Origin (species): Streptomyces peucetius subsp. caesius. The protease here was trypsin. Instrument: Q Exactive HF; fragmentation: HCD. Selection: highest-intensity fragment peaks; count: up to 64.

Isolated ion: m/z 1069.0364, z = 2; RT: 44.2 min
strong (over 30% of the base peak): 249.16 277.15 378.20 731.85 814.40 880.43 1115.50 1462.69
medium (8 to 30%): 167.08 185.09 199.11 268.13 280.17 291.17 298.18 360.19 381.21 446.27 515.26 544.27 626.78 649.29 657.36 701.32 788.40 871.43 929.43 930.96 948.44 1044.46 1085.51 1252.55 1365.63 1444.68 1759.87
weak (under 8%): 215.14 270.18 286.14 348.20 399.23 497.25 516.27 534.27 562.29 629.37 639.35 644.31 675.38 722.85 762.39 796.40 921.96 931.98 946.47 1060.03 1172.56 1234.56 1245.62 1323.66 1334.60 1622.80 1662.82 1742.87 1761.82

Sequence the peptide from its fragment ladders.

Precursor m/z = 1069.0364, charge = 2+, neutral mass = 2136.058 Da.

y ions, from the C-terminus, starting at water plus a proton (19.018):
y ion 291.17: +272.15 = a gap (residues unknown)
y ion 515.26: +224.09 = a mass that would fit H + S
y ion 644.31: +129.05 = E
y ion 701.32: +57.01 = G
y ion 814.40: +113.08 = L/I
y ion 929.43: +115.03 = D
y ion 1044.46: +115.03 = D
y ion 1115.50: +71.04 = A
y ion 1252.55: +137.05 = H
y ion 1365.63: +113.08 = L/I
y ion 1462.69: +97.06 = P
y ion 1662.82: +200.13 = a mass that would fit L/I + S, or T + V
Beyond the last y ion, up to the whole peptide (MH+): 474.25 = a gap (residues unknown)

For the b series, read from the N-terminus and start from a proton (1.007):
b2 277.15: +276.14 = a mass that would fit L/I + Y
b3 378.20: +101.05 = T
b5 562.29: +184.09 = a mass that would fit P + S
b6 675.38: +113.09 = L/I
b ion 1323.66: +648.28 = a gap (residues unknown)
b ion 1622.80: +299.14 = a gap (residues unknown)
b ion 1759.87: +137.07 = H

Between the cleavages of b 378.20 and y 1662.82, by the precursor mass: 97.05 = P
Between the cleavages of b 562.29 and y 1662.82, by the precursor mass: 87.04 = S
Between the cleavages of b 1759.87 and y 291.17, by the precursor mass: 87.03 = S

What the steps support is (276.14 Da)TPSLPLHADDLGEHS(272.15 Da); they leave the rest open. L is written for L/I.

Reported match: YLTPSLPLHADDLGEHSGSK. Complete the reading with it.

276.14: YL, 276.147 by calculation
272.15: GSK, 272.148 by calculation
The peptide's calculated mass is 2136.049 Da.

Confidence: 0.99
Fragment assignments:
internal PS-H2O 167.08
internal PS 185.09
internal TP 199.11
internal LT 215.14
a2 249.16
internal TPS-H2O 268.13
b2 277.15
internal PSL-H2O 280.17
internal TPS 286.14
y3 291.17
internal PSL 298.18
internal PLH 348.20
b3-H2O 360.19
b3 378.20
internal LTPS 399.23
y5-H2O 497.25
y5 515.26
b5-H2O 544.27
b5 562.29
y12++ 626.78
y6 644.31
internal PLHADD 649.29
b6-H2O 657.36
b6 675.38
y7 701.32
y14-H2O++ 722.85
y14++ 731.85
y15++ 788.40
y8-H2O 796.40
y8 814.40
b16-H2O++ 871.43
b16++ 880.43
y18-H2O++ 921.96
y9 929.43
y18++ 930.96
y10 1044.46
precursor-H2O++ 1060.03
y11 1115.50
y12-H2O 1234.56
y12 1252.55
b12 1323.66
y13 1365.63
y14-H2O 1444.68
y14 1462.69
b15 1622.80
y16 1662.82
b16 1759.87